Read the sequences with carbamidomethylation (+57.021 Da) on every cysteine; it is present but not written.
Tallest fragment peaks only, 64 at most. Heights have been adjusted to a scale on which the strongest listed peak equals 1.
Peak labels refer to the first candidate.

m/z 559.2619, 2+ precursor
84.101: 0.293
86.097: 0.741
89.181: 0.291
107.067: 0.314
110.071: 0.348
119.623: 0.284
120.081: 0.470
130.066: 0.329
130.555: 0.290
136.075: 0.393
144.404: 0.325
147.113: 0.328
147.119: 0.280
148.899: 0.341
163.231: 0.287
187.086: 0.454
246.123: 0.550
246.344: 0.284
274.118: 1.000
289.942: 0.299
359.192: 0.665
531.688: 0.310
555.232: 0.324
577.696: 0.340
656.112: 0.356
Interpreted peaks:
mz,ion
86.097,imm(L/I)
147.113,y(1)
246.123,a(2)
274.118,b(2)
359.192,y(3)
Match: SWIEENPDK (confidence 85%)
Theoretical neutral mass: 1116.5088 Da
Precursor mass error: +0.4 ppm
Explained intensity: 33%
Cleavages seen: 3 of 8
Taxon: Sparus aurata
Order taken from the database: S1-W2, I3-N6, P7-D8

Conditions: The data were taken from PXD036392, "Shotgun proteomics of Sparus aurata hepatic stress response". The sample analysed here came from Sparus aurata. The sample: material: liver; trial: net handling; time: 45 days. Protein cleavage by trypsin. Mass spectrometer: Q Exactive.